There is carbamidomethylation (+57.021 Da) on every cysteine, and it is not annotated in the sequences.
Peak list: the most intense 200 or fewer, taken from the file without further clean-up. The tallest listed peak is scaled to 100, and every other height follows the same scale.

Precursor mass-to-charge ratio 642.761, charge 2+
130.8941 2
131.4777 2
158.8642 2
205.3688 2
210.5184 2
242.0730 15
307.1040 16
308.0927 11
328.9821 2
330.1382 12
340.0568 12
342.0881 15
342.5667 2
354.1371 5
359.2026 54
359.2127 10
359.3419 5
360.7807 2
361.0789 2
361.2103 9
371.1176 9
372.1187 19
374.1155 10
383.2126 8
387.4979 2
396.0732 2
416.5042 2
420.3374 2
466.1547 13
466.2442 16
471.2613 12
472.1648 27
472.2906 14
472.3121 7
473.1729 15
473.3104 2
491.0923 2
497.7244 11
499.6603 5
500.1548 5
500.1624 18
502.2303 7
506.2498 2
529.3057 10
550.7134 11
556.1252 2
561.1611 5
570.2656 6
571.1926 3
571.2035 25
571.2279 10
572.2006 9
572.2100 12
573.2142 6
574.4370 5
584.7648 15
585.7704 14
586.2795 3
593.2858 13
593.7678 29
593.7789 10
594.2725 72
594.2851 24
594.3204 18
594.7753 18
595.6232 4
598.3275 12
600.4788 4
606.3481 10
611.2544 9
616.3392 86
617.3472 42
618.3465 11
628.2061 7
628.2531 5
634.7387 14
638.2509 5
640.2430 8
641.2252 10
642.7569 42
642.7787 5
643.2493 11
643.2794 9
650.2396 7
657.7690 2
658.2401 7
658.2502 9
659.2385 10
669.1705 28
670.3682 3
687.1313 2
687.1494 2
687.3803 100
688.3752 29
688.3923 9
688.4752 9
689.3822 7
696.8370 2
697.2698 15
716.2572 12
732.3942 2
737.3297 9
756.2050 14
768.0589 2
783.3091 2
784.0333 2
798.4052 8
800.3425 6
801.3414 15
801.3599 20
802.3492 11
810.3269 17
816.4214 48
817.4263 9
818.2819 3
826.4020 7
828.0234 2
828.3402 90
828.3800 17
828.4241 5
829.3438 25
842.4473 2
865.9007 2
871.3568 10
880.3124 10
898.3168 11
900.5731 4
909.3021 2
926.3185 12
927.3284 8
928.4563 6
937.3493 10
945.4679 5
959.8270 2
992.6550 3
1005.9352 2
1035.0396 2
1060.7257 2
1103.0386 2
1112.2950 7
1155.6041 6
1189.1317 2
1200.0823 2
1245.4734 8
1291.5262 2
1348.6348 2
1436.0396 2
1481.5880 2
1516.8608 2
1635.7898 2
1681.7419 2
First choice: GS(+79.97)DEEASGIPSR [confident]
PTMs: phosphorylation on S2 | Molecular formula: C47H78N15O25P | Theoretical neutral mass: 1283.5031 Da | Intensity explained: 45% | Bond coverage: 7 of 11 | Taxon: Homo sapiens
Marked peaks: b(3)-H3PO4 at 242.0730, b(3) at 340.0568, y(3) at 359.2026, b(4)-H3PO4 at 371.1176, y(4) at 472.2906, b(5)-H3PO4 at 500.1624, y(5) at 529.3057, b(6)-H3PO4 at 571.2035, b(6)-H3PO4 13C at 572.2100, b(6)-H3PO4 13C2 at 573.2142, precursor-H3PO4++ at 593.7678, y(6)-H2O at 598.3275, y(6) at 616.3392, y(6) 13C at 617.3472, y(6) 13C2 at 618.3465, precursor++ at 642.7569, b(7)-H3PO4 at 658.2401, b(6) at 669.1705, y(7) at 687.3803, b(7) at 756.2050, y(8)-H2O at 798.4052, y(8) at 816.4214, y(8) 13C at 817.4263, b(9)-H3PO4 at 828.3402, b(9)-H3PO4 13C at 829.3438, a(9) at 898.3168, b(9) at 926.3185, b(9) 13C at 927.3284, y(9) at 945.4679

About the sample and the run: Species sampled: Homo sapiens. Experimental condition: strain: HEK293T; material: cell lysate; extract: TiO2 phosphopeptide enrichment. Peptides were produced with trypsin as the protease.